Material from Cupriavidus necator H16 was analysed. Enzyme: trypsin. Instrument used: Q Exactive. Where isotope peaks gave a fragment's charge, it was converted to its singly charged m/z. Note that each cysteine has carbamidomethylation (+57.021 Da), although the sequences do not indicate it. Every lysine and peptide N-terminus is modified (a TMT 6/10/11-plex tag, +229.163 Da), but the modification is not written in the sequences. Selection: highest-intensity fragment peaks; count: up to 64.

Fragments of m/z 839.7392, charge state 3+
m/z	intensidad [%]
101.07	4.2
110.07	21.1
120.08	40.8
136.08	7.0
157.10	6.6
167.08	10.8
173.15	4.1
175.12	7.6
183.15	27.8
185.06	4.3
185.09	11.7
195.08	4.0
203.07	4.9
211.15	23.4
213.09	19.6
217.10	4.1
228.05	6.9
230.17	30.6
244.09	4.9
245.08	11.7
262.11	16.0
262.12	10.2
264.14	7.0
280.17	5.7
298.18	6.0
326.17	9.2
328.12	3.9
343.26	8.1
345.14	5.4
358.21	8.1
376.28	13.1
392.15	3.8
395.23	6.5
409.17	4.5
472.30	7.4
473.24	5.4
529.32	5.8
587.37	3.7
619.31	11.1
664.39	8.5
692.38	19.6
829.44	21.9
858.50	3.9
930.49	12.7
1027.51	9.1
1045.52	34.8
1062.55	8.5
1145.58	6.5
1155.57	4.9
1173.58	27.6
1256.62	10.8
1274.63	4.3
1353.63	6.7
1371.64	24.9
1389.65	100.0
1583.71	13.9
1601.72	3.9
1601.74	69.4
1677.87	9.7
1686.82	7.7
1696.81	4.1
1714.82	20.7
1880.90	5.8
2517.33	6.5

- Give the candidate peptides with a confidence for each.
  IEGYHTDQTDPDLPSPLFNE (very high, 99%)

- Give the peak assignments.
    1389.65 b10
  1601.74 b12
  120.08 Imm-F
  1045.52 b7
  230.17 whole tag
  183.15 int. LP-CO
  1173.58 b8
  1371.64 b10-H2O
  211.15 int. LP
  829.44 b5
  110.07 Imm-H
  1714.82 b13
  213.09 int. DP
  692.38 b4
  262.11 y2
  1583.71 b12-H2O
  930.49 b6
  185.09 int. PS
  245.08 y2-NH3
  619.31 y5
  167.08 int. PS-H2O
  1256.62 b9-H2O
  262.12 int. FN
  326.17 int. PDL
  1027.51 b7-H2O
  664.39 a4
  358.21 int. PLF
  343.26 b1
  1686.82 a13
  472.30 b2
  136.08 Imm-Y
  157.10 int. PS-CO
  1145.58 a8
  395.23 int. LPSP
  298.18 int. LPS
  529.32 b3
  1880.90 b15-H2O
  280.17 int. LPS-H2O
  345.14 int. TDQ
  1155.57 b8-H2O
  244.09 y2-H2O
  409.17 y3
  1274.63 b9
  101.07 Imm-Q
  1696.81 b13-H2O
  328.12 int. DPD
  392.15 y3-NH3